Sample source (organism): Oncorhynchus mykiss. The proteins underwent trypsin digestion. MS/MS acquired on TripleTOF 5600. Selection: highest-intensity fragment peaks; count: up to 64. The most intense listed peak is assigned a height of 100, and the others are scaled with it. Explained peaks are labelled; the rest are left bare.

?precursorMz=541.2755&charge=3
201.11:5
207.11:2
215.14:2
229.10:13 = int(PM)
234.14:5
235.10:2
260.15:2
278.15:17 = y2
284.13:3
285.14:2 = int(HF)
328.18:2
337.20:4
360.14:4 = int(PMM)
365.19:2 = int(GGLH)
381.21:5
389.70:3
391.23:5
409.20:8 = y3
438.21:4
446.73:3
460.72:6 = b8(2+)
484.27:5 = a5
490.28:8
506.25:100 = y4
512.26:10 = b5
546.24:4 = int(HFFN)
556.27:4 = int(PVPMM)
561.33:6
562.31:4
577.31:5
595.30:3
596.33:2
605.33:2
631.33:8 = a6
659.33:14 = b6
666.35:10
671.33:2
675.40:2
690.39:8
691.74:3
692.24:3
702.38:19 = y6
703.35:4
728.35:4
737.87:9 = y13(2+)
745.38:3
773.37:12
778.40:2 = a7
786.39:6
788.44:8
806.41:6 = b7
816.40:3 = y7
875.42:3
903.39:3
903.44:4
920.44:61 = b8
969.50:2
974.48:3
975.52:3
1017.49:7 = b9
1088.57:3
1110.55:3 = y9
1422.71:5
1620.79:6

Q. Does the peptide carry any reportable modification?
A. Negative.

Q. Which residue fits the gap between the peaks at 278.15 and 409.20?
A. That is a gap of 131.05, so it matches methionine (M) (residue mass 131.04).

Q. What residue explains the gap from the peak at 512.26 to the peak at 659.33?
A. Peak-to-peak difference 147.07; matches phenylalanine (F), residue mass 147.07.

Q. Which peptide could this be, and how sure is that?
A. FGGLHFFNPVPMMK
Match probability: 99%